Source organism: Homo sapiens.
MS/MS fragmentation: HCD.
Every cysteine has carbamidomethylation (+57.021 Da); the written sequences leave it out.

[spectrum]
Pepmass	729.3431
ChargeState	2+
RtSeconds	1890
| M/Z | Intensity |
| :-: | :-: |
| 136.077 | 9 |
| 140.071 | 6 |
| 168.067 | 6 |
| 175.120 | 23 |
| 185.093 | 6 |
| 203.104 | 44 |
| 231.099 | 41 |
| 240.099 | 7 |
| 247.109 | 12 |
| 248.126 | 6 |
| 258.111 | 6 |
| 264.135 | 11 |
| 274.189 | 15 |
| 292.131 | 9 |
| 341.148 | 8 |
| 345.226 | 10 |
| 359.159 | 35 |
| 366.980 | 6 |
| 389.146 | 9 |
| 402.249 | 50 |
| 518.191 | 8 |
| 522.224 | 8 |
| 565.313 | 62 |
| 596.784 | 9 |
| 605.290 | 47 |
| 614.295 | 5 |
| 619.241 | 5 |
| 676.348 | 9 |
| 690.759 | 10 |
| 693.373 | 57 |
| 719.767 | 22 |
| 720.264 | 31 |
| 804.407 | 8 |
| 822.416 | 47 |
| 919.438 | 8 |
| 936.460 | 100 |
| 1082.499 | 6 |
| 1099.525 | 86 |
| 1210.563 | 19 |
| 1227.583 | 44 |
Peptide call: TEQYNEQYGAVR, probability 0.99
Formula: C62H92N18O23; Cleavages seen: 10 of 11
Fragment ions: 136.077 [imm Y], 175.120 [y1], 203.104 [a2], 231.099 [b2], 240.099 [internal EQ-18], 258.111 [internal EQ], 264.135 [internal QY-28], 274.189 [y2], 292.131 [internal QY], 341.148 [b3-18], 345.226 [y3], 359.159 [b3], 402.249 [y4], 522.224 [b4], 565.313 [y5], 605.290 [y10-18(2+)], 614.295 [y10(2+)], 619.241 [b5-17], 676.348 [y6-17], 693.373 [y6], 804.407 [y7-18], 822.416 [y7], 919.438 [y8-17], 936.460 [y8], 1082.499 [y9-17], 1099.525 [y9], 1210.563 [y10-17], 1227.583 [y10]